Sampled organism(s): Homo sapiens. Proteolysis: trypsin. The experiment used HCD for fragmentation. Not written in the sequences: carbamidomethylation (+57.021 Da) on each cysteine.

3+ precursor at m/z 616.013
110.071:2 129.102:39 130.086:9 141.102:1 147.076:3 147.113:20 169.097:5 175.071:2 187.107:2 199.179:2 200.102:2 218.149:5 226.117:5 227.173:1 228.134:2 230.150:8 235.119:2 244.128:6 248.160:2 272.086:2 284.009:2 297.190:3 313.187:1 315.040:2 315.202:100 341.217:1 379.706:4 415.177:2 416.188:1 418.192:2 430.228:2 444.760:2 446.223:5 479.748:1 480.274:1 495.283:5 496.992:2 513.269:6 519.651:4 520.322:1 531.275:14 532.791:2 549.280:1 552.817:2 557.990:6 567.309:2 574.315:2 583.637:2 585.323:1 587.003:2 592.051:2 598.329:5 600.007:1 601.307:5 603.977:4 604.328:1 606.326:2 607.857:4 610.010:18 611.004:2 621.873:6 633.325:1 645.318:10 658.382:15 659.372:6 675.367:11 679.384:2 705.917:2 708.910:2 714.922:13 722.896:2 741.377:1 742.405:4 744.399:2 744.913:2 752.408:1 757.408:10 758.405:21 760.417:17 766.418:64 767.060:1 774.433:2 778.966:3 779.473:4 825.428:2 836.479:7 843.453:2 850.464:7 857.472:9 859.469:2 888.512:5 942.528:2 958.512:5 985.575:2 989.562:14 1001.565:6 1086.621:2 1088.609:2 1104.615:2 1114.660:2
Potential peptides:
  SSDKLNLVTKTKTDPAK [0.99]
Mods: none; Chemical formula: C79H140N22O28; Bond coverage: 16 of 16; Order taken from the database: none
Annotation: y(1)-H2O at 129.10, y(1)-NH3 at 130.09, int PA-CO at 141.10, a(2) at 147.08, y(1) at 147.11, int PA at 169.10, b(2) at 175.07, y(2) at 218.15, int LN at 228.13, int TK at 230.15, int DK at 244.13, b(3)-H2O at 272.09, y(3)-H2O at 297.19, y(3) at 315.20, int LNL at 341.22, b(7) 2+ at 379.71, b(4) at 418.19, y(4) at 430.23, y(8) 2+ at 444.76, int TKTD at 446.22, y(9) 2+ at 495.28, b(5)-H2O at 513.27, y(14) 3+ at 519.65, b(5) at 531.28, y(15) 3+ at 557.99, b(11)-H2O 2+ at 585.32, y(16) 3+ at 587.00, precursor-H2O 3+ at 610.01, b(6) at 645.32, b(12) 2+ at 658.38, y(6) at 659.37, y(13)-H2O 2+ at 705.92, b(13) 2+ at 708.91, y(13) 2+ at 714.92, b(7)-NH3 at 741.38, y(7)-H2O at 742.41, b(14)-H2O 2+ at 757.41, b(7) at 758.41, y(7) at 760.42, b(14) 2+ at 766.42, y(14) 2+ at 778.97, y(14) 2+ isotope at 779.47, y(15) 2+ at 836.48, b(16) 2+ at 850.46, b(8) at 857.47, y(8) at 888.51, b(9) at 958.51, y(9) at 989.56, b(10) at 1086.62